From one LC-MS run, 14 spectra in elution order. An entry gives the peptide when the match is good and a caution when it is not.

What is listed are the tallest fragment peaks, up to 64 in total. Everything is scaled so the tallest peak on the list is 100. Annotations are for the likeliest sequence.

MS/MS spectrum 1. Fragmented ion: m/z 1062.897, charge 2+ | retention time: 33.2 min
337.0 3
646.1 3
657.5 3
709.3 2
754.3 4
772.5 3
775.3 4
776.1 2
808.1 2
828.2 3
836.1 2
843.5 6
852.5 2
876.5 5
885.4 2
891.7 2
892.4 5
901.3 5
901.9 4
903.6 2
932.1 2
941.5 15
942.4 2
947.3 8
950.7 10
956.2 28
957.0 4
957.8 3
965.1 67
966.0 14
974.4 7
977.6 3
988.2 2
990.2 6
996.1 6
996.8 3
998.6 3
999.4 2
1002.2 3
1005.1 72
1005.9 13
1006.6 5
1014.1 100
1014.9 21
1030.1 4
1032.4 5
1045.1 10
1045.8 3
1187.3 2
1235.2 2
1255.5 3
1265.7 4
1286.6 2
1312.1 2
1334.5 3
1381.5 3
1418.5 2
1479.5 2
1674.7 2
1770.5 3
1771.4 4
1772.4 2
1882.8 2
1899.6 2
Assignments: none
Assignment: no confident match

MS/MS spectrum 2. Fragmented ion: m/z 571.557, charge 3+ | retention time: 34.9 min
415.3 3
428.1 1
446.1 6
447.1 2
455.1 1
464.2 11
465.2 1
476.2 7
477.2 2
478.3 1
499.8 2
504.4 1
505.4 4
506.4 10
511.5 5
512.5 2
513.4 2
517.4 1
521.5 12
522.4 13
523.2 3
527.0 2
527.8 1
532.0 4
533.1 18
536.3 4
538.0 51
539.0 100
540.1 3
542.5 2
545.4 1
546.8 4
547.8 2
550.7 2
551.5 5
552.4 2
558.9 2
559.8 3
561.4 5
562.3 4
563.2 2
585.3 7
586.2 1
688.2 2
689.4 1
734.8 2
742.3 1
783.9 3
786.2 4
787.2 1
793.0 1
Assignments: 415.3 -> y8-H3PO4 2+, 446.1 -> y4, 447.1 -> y4 isotope, 464.2 -> y8 2+ or y12 3+, 476.2 -> b4-H3PO4, 477.2 -> b4-H3PO4 isotope, 521.5 -> y10-H3PO4 2+ or y9 2+, 539.0 -> prec-H3PO4 3+, 585.3 -> b10-H3PO4 2+, 783.9 -> b13 2+, 786.2 -> b6, 787.2 -> b6 isotope
Assignment: RS[+79.9663]YSPDGKES[+79.9663]PSDK, 0.50; or RSYS[+79.9663]PDGKES[+79.9663]PSDK, 0.45
The site of the modification is ambiguous.

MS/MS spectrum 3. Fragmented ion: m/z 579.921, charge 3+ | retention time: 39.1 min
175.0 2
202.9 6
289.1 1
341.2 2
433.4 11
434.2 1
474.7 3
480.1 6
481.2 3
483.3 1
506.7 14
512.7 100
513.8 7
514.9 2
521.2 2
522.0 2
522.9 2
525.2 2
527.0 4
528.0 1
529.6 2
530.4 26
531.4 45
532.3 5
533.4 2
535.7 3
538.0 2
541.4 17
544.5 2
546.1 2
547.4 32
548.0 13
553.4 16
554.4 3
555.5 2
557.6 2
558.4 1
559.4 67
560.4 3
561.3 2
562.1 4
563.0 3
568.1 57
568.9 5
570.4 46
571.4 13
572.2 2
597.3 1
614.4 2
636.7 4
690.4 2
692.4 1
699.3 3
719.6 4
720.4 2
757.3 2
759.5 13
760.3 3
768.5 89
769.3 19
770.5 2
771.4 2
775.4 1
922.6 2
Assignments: 202.9 -> b2, 341.2 -> y3, 433.4 -> y9 2+, 512.7 -> y14 3+, 527.0 -> y5, 528.0 -> y5 isotope, 547.4 -> prec-H3PO4 3+, 759.5 -> y14-H2O 2+, 768.5 -> y14 2+
Assignment: TTPS[+79.9663]PKT[+79.9663]PPGSGEPPK, 0.70; or TT[+79.9663]PSPKT[+79.9663]PPGSGEPPK, 0.15; or TT[+79.9663]PS[+79.9663]PKTPPGSGEPPK, 0.05
The site of the modification is ambiguous.
Protein match: Microtubule-associated protein tau (Mapt, P10637); Location: 467-482; Taxon: Mus musculus

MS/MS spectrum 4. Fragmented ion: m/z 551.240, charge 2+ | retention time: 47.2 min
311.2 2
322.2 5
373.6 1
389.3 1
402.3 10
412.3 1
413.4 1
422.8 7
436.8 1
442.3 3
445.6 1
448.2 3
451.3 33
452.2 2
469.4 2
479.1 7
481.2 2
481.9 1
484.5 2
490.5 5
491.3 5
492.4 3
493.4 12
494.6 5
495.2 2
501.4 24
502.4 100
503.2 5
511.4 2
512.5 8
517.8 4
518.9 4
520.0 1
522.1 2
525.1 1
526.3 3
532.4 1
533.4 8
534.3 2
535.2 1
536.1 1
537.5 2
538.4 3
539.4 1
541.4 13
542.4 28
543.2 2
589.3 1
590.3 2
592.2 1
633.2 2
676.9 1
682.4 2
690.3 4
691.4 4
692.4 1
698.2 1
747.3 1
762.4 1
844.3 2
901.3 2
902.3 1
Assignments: 322.2 -> y2, 402.3 -> y9-H3PO4 2+, 422.8 -> y8 2+, 448.2 -> y4-H3PO4, 451.3 -> y9 2+ or b6-H2O, 502.4 -> prec-H3PO4 2+, 542.4 -> prec-H2O 2+, 633.2 -> y5, 682.4 -> b9-H3PO4, 690.3 -> y6, 844.3 -> y8, 901.3 -> y9, 902.3 -> y9 isotope
Assignment: LSGPGGSGS[+79.9663]FR, 0.60; or LSGPGGS[+79.9663]GSFR, 0.40
The site of the modification is ambiguous.
Protein match: Alpha-internexin (Ina, P46660); Location: 29-39; Taxon: Mus musculus

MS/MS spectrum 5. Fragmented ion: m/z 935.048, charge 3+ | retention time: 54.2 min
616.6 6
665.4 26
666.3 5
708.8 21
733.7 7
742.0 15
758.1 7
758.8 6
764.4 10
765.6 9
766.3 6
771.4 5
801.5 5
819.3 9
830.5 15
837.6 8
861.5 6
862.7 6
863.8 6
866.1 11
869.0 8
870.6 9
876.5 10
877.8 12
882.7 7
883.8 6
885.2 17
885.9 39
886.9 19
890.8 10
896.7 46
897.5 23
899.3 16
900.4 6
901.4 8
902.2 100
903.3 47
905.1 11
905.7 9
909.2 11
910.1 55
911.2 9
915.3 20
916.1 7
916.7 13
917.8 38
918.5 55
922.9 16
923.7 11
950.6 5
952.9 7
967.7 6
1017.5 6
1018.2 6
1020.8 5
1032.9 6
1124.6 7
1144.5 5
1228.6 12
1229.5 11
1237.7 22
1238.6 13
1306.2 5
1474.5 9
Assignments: 665.4 -> y11 2+, 708.8 -> y12 2+, 764.4 -> y6, 771.4 -> b7, 830.5 -> y14 2+, 866.1 -> y15 2+, 899.3 -> b8, 900.4 -> b8 isotope, 902.2 -> prec-H3PO4 3+, 909.2 -> y16 2+, 918.5 -> b17-H2O 2+, 950.6 -> y8, 952.9 -> y17 2+, 1124.6 -> y20 2+, 1144.5 -> b11, 1228.6 -> y22-H2O 2+, 1237.7 -> y22 2+, 1474.5 -> b14
Assignment: SLEPESQQSSAENSPS[+79.9663]DGESSQTWR, 0.55; or SLEPESQQSSAENS[+79.9663]PSDGESSQTWR, 0.20; or SLEPESQQSSAENSPSDGES[+79.9663]SQTWR, 0.15; or SLEPESQQSSAENSPSDGESS[+79.9663]QTWR, 0.10
The site of the modification is ambiguous.
Protein match: Protein HID1 (Hid1, Q8R1F6); Location: 640-664; Taxon: Mus musculus

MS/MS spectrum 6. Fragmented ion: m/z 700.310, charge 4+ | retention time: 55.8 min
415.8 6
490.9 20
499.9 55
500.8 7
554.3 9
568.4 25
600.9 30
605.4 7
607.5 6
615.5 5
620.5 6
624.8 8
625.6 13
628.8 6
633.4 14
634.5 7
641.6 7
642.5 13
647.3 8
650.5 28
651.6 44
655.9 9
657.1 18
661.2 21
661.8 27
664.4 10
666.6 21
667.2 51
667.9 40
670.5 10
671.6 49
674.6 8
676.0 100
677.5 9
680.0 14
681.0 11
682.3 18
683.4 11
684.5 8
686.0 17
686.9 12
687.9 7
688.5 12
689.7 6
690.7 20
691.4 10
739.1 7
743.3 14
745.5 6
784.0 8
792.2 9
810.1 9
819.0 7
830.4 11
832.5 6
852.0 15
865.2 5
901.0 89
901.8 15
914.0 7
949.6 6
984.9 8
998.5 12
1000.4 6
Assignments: 620.5 -> b11 2+, 651.6 -> b6, 655.9 -> b12 2+, 661.8 -> y13 2+, 676.0 -> prec-H3PO4 4+, 690.7 -> b13-H3PO4 2+, 739.1 -> b14-H3PO4 2+, 852.0 -> b16-H3PO4 2+, 949.6 -> b17 2+
Assignment: AEPHSEDDSRDAS[+79.9663]PPEPASPTIGLDK, 0.75; or AEPHS[+79.9663]EDDSRDASPPEPASPTIGLDK, 0.10; or AEPHSEDDS[+79.9663]RDASPPEPASPTIGLDK, 0.05
The site of the modification is ambiguous.
Protein match: Sterile alpha motif domain-containing protein 14 (Samd14, Q8K070); Location: 161-186; Taxon: Mus musculus

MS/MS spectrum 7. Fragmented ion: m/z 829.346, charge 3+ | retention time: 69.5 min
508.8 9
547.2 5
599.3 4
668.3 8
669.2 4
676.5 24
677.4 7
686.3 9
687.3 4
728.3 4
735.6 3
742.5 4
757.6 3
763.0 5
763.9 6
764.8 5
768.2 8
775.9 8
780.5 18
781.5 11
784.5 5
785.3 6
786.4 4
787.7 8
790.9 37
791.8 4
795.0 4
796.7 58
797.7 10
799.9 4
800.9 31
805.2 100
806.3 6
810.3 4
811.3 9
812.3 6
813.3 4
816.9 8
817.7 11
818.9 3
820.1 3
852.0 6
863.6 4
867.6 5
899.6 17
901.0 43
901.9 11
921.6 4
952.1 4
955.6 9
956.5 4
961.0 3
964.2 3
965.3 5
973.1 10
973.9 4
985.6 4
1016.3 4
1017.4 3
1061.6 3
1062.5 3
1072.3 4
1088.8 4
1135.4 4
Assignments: 508.8 -> y9 2+, 547.2 -> y5, 668.3 -> b7-H2O, 669.2 -> b7-H2O isotope, 676.5 -> y12 2+, 686.3 -> b7, 687.3 -> b7 isotope, 796.7 -> prec-H3PO4 3+, 901.0 -> y16 2+, 973.1 -> y18 2+, 1135.4 -> b11
Assignment: EDSPLGSPGS[+79.9663]QPGT[+79.9663]PDEQPVFGK, 0.80; or EDSPLGS[+79.9663]PGSQPGT[+79.9663]PDEQPVFGK, 0.05
The site of the modification is ambiguous.
Protein match: Ermin (Ermn, Q5EBJ4); Location: 221-243; Taxon: Mus musculus

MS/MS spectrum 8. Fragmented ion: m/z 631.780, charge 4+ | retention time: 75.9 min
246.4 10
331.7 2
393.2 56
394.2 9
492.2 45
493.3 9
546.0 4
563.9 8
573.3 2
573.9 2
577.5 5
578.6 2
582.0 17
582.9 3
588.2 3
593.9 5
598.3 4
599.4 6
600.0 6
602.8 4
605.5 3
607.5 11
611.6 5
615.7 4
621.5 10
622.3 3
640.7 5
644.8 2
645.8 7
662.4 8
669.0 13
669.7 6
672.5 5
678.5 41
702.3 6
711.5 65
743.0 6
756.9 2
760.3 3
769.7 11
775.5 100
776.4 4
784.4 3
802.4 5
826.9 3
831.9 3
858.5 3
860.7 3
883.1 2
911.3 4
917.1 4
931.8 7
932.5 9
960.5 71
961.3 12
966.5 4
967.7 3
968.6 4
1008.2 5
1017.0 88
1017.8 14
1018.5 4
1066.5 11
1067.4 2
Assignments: 246.4 -> y2 or y4 2+, 393.2 -> y3, 394.2 -> y3 isotope, 492.2 -> y4, 493.3 -> y4 isotope, 605.5 -> y5, 607.5 -> prec-H3PO4 4+, 662.4 -> y6, 669.0 -> b11 2+, 678.5 -> b17 3+, 711.5 -> b18 3+, 883.1 -> b15-H3PO4 2+, 911.3 -> b16-H3PO4 2+, 960.5 -> b16 2+, 1017.0 -> b17 2+, 1066.5 -> b18 2+
Assignment: S[+79.9663]LPELDRDKSDS[+79.9663]ETEGLVFAR, 0.50; or S[+79.9663]LPELDRDKSDSET[+79.9663]EGLVFAR, 0.30; or SLPELDRDKS[+79.9663]DS[+79.9663]ETEGLVFAR, 0.05; or S[+79.9663]LPELDRDKS[+79.9663]DSETEGLVFAR, 0.05
The site of the modification is ambiguous.
Protein match: Erythrocyte membrane protein band 4.1 like 1 (Epb41l1, E9PV14); Location: 1316-1336; Taxon: Mus musculus

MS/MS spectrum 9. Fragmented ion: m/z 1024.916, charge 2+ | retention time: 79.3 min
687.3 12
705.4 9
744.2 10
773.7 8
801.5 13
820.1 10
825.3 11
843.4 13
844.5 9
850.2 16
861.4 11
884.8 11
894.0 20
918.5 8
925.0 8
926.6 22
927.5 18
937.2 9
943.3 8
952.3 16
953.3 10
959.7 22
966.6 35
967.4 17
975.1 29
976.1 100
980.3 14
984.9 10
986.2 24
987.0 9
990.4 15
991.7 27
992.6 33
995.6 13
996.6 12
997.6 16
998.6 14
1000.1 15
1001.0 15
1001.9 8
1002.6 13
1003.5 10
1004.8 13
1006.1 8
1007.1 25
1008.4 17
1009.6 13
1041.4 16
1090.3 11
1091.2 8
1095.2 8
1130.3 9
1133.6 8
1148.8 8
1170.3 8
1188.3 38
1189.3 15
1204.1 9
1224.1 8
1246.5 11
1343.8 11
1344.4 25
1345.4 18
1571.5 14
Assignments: 687.3 -> b8-H2O, 705.4 -> b8, 744.2 -> b9-H2O, 825.3 -> y7, 843.4 -> b10-H2O, 861.4 -> b10, 894.0 -> y18 2+, 918.5 -> y19-H3PO4 2+, 937.2 -> y8-NH3, 943.3 -> y9-H3PO4, 967.4 -> y19 2+, 976.1 -> prec-H3PO4 2+, 990.4 -> b11-H2O, 1008.4 -> b11, 1041.4 -> y9, 1090.3 -> y10-H3PO4, 1091.2 -> y10-H3PO4 isotope, 1095.2 -> b12, 1170.3 -> y10-H2O, 1188.3 -> y10, 1189.3 -> y10 isotope, 1246.5 -> y12-H3PO4, 1344.4 -> y12, 1345.4 -> y12 isotope, 1571.5 -> y15
Assignment: DFSGAGGIGVFSES[+79.9663]SSVAS[+79.9663]K, 0.20; or DFSGAGGIGVFSES[+79.9663]SS[+79.9663]VASK, 0.20; or DFSGAGGIGVFSES[+79.9663]S[+79.9663]SVASK, 0.15; or DFSGAGGIGVFSESS[+79.9663]SVAS[+79.9663]K, 0.10
The site of the modification is ambiguous.

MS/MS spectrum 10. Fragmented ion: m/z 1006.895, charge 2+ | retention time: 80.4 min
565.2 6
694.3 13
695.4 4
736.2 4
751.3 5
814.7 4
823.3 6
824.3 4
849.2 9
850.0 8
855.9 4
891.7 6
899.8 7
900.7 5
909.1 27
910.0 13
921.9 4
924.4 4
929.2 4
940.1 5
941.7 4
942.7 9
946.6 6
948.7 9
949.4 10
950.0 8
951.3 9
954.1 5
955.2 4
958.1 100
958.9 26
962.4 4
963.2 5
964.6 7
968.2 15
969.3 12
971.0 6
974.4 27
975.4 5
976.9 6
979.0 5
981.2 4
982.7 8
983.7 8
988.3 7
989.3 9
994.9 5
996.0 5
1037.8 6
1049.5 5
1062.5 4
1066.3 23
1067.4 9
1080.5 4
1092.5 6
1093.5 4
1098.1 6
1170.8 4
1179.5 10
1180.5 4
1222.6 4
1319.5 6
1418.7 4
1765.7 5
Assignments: 565.2 -> y5, 694.3 -> y6, 695.4 -> y6 isotope, 736.2 -> b7-H3PO4, 823.3 -> y7, 824.3 -> y7 isotope, 849.2 -> b8-H3PO4, 929.2 -> b8-H2O, 951.3 -> y8, 958.1 -> prec-H3PO4 2+, 1062.5 -> b9, 1066.3 -> y9, 1067.4 -> y9 isotope, 1092.5 -> b10-H3PO4, 1093.5 -> b10-H3PO4 isotope, 1179.5 -> y10, 1180.5 -> y10 isotope, 1319.5 -> b11, 1765.7 -> b15
Assignment: SEALS[+79.9663]S[+79.9663]VLDQEEAMDTK, 0.70; or S[+79.9663]EALSS[+79.9663]VLDQEEAMDTK, 0.20; or S[+79.9663]EALS[+79.9663]SVLDQEEAMDTK, 0.10
The site of the modification is ambiguous.

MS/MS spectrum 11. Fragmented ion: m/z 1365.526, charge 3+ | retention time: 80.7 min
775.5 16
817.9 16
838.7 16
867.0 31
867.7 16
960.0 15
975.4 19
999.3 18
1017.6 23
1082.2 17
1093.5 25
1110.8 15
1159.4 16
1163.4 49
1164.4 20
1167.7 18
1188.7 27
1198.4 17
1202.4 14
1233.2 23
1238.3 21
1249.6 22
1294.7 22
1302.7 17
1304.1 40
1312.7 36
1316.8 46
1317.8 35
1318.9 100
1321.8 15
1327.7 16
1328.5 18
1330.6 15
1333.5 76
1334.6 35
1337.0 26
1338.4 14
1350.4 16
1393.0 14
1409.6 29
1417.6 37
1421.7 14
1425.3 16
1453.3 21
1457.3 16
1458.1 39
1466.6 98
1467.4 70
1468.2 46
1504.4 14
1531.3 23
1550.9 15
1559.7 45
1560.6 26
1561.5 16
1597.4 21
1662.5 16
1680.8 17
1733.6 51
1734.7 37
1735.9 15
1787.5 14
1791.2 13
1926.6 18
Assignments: 817.9 -> y16-H3PO4 2+, 867.0 -> y16 2+, 960.0 -> y18 2+, 1017.6 -> y19 2+ or b10-H2O, 1110.8 -> y21 2+, 1163.4 -> b12, 1164.4 -> b12 isotope, 1304.1 -> y25 2+, 1312.7 -> y26-H3PO4 2+, 1417.6 -> y28-H3PO4 2+ or y27 2+, 1453.3 -> y29-H3PO4 2+, 1457.3 -> b30 2+, 1466.6 -> y28 2+, 1504.4 -> y13-NH3, 1680.8 -> b35-H3PO4 2+, 1733.6 -> y34 2+
Assignment: DAEEALDSFGGAPLDNSADDADADGPGDS[+79.9663]GDGEDELEM[+15.9949]TK, 0.75; or DAEEALDSFGGAPLDNSADDADADGPGDSGDGEDELEM[+15.9949]T[+79.9663]K, 0.10
The site of the modification is ambiguous.
Protein match: Voltage-gated potassium channel KCNC1 (Kcnc1, P15388); Location: 114-153; Taxon: Mus musculus

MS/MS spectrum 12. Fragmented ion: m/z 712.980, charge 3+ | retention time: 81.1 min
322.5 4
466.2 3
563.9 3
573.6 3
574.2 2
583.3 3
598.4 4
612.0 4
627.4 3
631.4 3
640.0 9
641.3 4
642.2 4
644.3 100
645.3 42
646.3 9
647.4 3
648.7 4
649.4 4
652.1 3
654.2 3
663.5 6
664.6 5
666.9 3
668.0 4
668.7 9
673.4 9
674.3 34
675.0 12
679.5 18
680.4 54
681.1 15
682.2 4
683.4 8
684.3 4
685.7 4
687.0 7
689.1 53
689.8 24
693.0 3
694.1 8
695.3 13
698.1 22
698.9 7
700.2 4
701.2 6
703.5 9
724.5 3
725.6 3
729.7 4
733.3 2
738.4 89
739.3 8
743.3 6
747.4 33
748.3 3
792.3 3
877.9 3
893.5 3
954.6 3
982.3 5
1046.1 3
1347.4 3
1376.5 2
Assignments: 466.2 -> b4-H3PO4, 598.4 -> b11-H3PO4 2+, 644.3 -> y5, 645.3 -> y5 isotope, 648.7 -> b12-H3PO4 2+, 652.1 -> b6-H3PO4, 680.4 -> prec-H3PO4 3+, 689.1 -> b12-H2O 2+ or b12-NH3 2+, 694.1 -> y12 2+, 698.1 -> b12 2+ or b13-H3PO4 2+, 733.3 -> b6-NH3, 743.3 -> y6, 747.4 -> b13 2+, 1376.5 -> b12-H2O
Assignment: KS[+79.9663]S[+79.9663]TVSEDVEATVPMLQR, 0.25; or KS[+79.9663]STVS[+79.9663]EDVEATVPMLQR, 0.20; or KSS[+79.9663]TVS[+79.9663]EDVEATVPMLQR, 0.15; or KS[+79.9663]ST[+79.9663]VSEDVEATVPMLQR, 0.10
The site of the modification is ambiguous.

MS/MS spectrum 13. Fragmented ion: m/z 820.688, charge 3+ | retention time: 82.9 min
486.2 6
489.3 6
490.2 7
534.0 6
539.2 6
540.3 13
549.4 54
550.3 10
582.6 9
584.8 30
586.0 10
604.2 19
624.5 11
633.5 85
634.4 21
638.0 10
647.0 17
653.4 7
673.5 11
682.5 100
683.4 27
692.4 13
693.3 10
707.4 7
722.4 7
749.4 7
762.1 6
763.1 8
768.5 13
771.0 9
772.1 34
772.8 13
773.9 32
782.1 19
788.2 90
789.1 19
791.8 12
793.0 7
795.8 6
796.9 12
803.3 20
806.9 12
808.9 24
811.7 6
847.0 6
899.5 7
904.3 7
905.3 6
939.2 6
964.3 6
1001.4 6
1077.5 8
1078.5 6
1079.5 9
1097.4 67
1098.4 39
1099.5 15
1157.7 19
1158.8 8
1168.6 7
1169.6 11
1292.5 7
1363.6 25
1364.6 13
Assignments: 486.2 -> y4, 490.2 -> b8-H3PO4 2+, 534.0 -> b9-H3PO4 2+, 539.2 -> b8 2+, 549.4 -> y9 2+, 582.6 -> b9 2+, 584.8 -> y10 2+, 633.5 -> b11-H3PO4 2+, 638.0 -> b10-H2O 2+, 647.0 -> b10 2+, 653.4 -> y5, 673.5 -> b11-H2O 2+, 682.5 -> b11 2+, 692.4 -> y12 2+, 768.5 -> y6, 788.2 -> prec-H3PO4 3+, 847.0 -> b14 2+, 899.5 -> y7, 904.3 -> b15 2+, 939.2 -> b16-H3PO4 2+, 964.3 -> b7, 1077.5 -> b8, 1078.5 -> b8 isotope, 1079.5 -> y9-H2O, 1097.4 -> y9, 1098.4 -> y9 isotope, 1157.7 -> b19 2+, 1168.6 -> y10, 1292.5 -> b10, 1363.6 -> b11, 1364.6 -> b11 isotope
Assignment: RLS[+79.9663]PWEDLSQAPTMDS[+79.9663]PLEK, 0.98
Share of listed intensity explained: 62%; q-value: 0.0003; Protein match: Phospholipid phosphatase-related protein type 2 (Plppr2, Q8VCY8); Location: 297-316; Taxon: Mus musculus

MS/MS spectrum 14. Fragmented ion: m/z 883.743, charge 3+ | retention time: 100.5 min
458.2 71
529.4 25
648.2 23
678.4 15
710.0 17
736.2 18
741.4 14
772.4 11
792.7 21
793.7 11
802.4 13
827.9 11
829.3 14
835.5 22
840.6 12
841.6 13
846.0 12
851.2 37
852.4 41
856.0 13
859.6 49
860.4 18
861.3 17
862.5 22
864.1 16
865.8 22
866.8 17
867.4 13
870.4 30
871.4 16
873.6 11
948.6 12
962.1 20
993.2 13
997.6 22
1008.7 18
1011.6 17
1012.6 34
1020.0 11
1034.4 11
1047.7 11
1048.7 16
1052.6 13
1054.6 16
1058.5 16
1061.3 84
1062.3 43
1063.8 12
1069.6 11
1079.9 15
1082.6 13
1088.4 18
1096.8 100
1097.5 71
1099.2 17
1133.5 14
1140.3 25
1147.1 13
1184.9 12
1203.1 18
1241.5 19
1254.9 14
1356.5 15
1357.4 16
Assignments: 458.2 -> y4, 529.4 -> y5, 648.2 -> y12 2+, 851.2 -> prec-H3PO4 3+, 962.1 -> b17 2+, 1011.6 -> b18 2+, 1047.7 -> b20-H3PO4 2+, 1061.3 -> b19 2+, 1096.8 -> b20 2+
Assignment: TGLC[+57.0215]S[+79.9663]PEDNSLTPLLDEVVAPEGR, 0.35; or T[+79.9663]GLC[+57.0215]SPEDNSLTPLLDEVVAPEGR, 0.25; or TGLC[+57.0215]SPEDNS[+79.9663]LTPLLDEVVAPEGR, 0.15; or TGLC[+57.0215]SPEDNSLT[+79.9663]PLLDEVVAPEGR, 0.15
The site of the modification is ambiguous.
Protein match: Protein FAM171A2 (Fam171a2, A2A699); Location: 735-758; Taxon: Mus musculus

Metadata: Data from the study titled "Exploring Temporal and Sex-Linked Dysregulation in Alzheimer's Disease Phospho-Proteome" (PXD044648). Derived from Mus musculus. Global hippocampal phosphoproteome profiling of the 5XFAD familial Alzheimer's disease mouse model versus wild-type mice across three ages (three, six and nine months) with equal numbers of males and females. These runs belong to the nine-month time point. Hippocampus lysed in 2% SDS with protease/phosphatase inhibitors, FASP digestion with LysC/trypsin, C18 desalting, TiO2 phosphopeptide enrichment; 300 ng injected, randomized; NanoAcquity UPLC with Orbitrap Elite LC-MS/MS. Experimental condition: material: hippocampus; time: 9 months of age; extract: TiO2-enriched phosphopeptides. Protease used: trypsin. The measurements used LTQ Orbitrap Elite as the mass spectrometer and CID for fragmentation. Fragment tolerance: 0.5 m/z.